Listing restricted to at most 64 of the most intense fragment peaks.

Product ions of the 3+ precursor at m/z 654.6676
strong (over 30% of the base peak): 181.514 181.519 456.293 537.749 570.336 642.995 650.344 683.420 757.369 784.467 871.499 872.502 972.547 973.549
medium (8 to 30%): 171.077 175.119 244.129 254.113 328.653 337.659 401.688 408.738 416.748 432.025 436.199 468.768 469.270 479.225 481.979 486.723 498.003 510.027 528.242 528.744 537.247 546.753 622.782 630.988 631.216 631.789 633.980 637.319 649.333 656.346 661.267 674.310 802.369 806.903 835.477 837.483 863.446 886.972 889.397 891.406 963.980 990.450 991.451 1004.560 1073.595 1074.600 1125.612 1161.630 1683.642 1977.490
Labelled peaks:
* 175.119 = y1
* 456.293 = y4
* 570.336 = y5
* 683.420 = y6
* 784.467 = y7
* 871.499 = y8
* 972.547 = y9
* 1073.595 = y10
* 244.129 = b2
* 674.310 = b7
* 337.659 = b7 2+
* 802.369 = b8
* 401.688 = b8 2+
* 889.397 = b9
* 990.450 = b10
* 328.653 = b7-H2O 2+
* 436.199 = b9-H2O 2+
* 486.723 = b10-H2O 2+
* 537.247 = b11-H2O 2+
* 1074.600 = y10 13C
Match: KDGASTNQSTTSTLNPLAR
Reliability: high
Modified residues: none | Theoretical neutral mass: 1960.9814 Da | Share of listed intensity explained: 39% | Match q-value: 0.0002 | Protein's organism: Chlamydomonas reinhardtii | Precursor neutral mass: 1960.981 Da | Order taken from the database: K1-D2, G3-N7, P16-A18

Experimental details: The sample under study is from Chlamydomonas reinhardtii. Enzyme used for proteolysis: trypsin. The peptides were measured on Orbitrap Eclipse.